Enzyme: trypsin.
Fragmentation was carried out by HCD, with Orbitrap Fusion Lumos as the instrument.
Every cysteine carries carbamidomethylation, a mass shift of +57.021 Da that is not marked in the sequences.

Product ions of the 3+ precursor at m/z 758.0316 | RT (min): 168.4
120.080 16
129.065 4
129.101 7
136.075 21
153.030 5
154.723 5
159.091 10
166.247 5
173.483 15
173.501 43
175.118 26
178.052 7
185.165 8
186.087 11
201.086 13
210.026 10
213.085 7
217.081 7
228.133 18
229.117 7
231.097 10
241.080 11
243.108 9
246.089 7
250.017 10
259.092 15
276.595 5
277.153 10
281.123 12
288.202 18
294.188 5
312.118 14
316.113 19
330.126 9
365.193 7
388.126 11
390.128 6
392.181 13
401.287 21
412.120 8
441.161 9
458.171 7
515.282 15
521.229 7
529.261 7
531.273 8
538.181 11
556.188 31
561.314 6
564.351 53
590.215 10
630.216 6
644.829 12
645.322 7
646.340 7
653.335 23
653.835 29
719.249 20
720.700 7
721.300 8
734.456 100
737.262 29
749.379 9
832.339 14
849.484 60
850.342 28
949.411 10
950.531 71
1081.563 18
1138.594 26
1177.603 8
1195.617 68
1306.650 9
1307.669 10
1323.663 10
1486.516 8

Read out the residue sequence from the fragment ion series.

Neutral mass 2271.073 Da (precursor m/z 758.0316, 3+).

In the y series, reading runs from the C-terminus and begins at water plus a proton (19.018):
y1 175.118: +156.100 = R
y2 288.202: +113.084 = L/I
y3 401.287: +113.085 = L/I
y4 564.351: +163.064 = Y
y6 734.456: +170.105 = a gap that could be A + V, or G + L/I
y7 849.484: +115.028 = D
y8 950.531: +101.047 = T
y9 1081.563: +131.032 = M
y10 1138.594: +57.031 = G
y11 1195.617: +57.023 = G
y12 1323.663: +128.046 = Q
Mass difference, last y ion to MH+: 948.42 = residues left unassigned

b ions, from the N-terminus, starting at a proton (1.007):
b2 259.092: +258.085 = perhaps E + E
b3 330.126: +71.034 = A
b? 737.262: +407.136 = residues left unassigned
b? 850.342: +113.080 = L/I
b? 949.411: +99.069 = V

Together the steps give {258.085}A{407.136}LVQGGMTD{170.105}YLLR, with each open stretch written as its mass. L stands for leucine or isoleucine, which have the same mass.

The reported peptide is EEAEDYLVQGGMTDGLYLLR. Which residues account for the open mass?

The gap of 258.085 is EE, calculated 258.085.
The gap of 407.136 is EDY, calculated 407.133.
The gap of 170.105 is GL, calculated 170.106.
The whole peptide comes to 2271.073 Da, against 2271.073 measured.

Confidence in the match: 0.99
Annotated peaks:
y6	734.456
y8	950.531
y11	1195.617
y7	849.484
y4	564.351
b5-H2O	556.188
y12-NH3^2+	653.835
b6	737.262
b7	850.342
y1	175.118
y10	1138.594
y12-H2O^2+	653.335
y3	401.287
imm. Y	136.075
b6-H2O	719.249
int(AED)	316.113
y2	288.202
y9	1081.563
int(VQ)	228.133
b2	259.092
b3-H2O	312.118
b7-H2O	832.339
int(DYL)	392.181
int(EA)	201.086
int(QG)	186.087
b2-H2O	241.080
y12	1323.663
int(YL)	277.153
a2	231.097
b8	949.411
b4-H2O	441.161
y12-NH3	1306.650
b3	330.126
int(QGG)	243.108
y11-H2O	1177.603
int(TD)	217.081
int(GGM)	246.089